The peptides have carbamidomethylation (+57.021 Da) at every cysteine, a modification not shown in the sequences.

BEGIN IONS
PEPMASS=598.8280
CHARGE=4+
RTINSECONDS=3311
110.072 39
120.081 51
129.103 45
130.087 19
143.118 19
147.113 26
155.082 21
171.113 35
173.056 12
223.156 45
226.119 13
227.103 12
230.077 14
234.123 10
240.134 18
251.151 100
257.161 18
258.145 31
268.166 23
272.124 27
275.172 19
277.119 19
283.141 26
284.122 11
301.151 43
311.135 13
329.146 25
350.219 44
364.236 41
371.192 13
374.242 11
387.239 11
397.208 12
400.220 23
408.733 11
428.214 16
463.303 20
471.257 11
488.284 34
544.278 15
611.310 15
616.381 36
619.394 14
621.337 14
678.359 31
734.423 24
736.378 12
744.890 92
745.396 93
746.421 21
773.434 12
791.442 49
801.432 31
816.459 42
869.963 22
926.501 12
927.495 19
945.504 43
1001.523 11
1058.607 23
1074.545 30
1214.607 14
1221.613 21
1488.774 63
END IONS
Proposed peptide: IGN(+0.98)GVVIHLPGLFEEAEKNVQK
How sure: 99%
Mods: deamidation on N3; Chemical formula: C108H174N28O33; Monoisotopic mass: 2391.2798 Da; Precursor error: +1.3 ppm; Intensity explained: 83%; Bond coverage: 15 of 21; Source protein: Adenylosuccinate synthetase isozyme 2 (ADSS2, P30520); Residues: 95-116; Taxon: Homo sapiens; Neutral mass: 2391.283 Da; Order not fixed by the main ion series: I1-G2, N3-V6, P10-G11, A16-E17
Annotated peaks:
110.072,imm(H)
120.081,imm(F)
129.103,y1-18
130.087,y1-17
143.118,a2
147.113,y1
155.082,internal-PG
171.113,b2
173.056,internal-GN(+0.98)
223.156,internal-IH-28
230.077,internal-GN(+0.98)G
251.151,internal-IH
257.161,y2-18
258.145,a3
268.166,internal-LPG
272.124,internal-N(+0.98)GV
275.172,y2
277.119,internal-FE
329.146,internal-GN(+0.98)GV
350.219,internal-VIH
364.236,internal-IHL
371.192,internal-N(+0.98)GVV
374.242,y3
400.220,y7-17^2
408.733,y7^2
463.303,internal-VIHL
471.257,y4-17
488.284,y4
544.278,internal-PGLFE
611.310,y10^2
616.381,y5
736.378,y13-17^2
744.890,y13^2
745.396,y13^2 13C
773.434,b8-18
791.442,b8
801.432,y14^2
816.459,y7
869.963,y15^2
926.501,y16^2
927.495,y8-18
945.504,y8
1001.523,b19-17^2
1058.607,b11
1074.545,y9
1221.613,y10
1488.774,y13

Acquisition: The sample was taken from Homo sapiens. Fragmentation mode: HCD.